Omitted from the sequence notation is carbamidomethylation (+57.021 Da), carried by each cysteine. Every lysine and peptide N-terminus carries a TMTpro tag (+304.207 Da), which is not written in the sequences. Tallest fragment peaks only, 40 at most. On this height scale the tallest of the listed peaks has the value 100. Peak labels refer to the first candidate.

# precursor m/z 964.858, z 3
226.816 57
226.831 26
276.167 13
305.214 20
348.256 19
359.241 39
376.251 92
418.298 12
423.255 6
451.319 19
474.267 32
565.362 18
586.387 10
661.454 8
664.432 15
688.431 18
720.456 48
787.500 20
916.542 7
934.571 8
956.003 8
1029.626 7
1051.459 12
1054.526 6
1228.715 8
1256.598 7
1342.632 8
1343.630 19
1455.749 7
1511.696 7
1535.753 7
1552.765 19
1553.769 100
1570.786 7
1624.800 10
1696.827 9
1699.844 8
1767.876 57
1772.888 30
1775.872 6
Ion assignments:
ion	m/z
tag ion	305.214
y1	451.319
b4	688.431
y4	720.456
b5	787.500
b6	934.571
Proposed sequence: NGVLVFTGDYFLDEQGLPTAK
Match confidence: strong, 90%
Also possible: none in contention
Modified residues: only the fixed ones | Molecular formula: C121[13C]14H208N26[15N]4O39 | Calculated monoisotopic mass: 2891.5566 Da | Explained intensity: 16% | Cleavages seen: 5 of 20 | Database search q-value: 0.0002 | Precursor neutral mass: 2891.552 Da
Probably co-isolated: APISAMTSYIDDALR (2+, m/z 964.51): y3 359.241, y4 474.267, b3 586.387, y12 1342.632, y14 1552.765

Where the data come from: Peptides were produced with trypsin as the protease. Run on Orbitrap Fusion Lumos.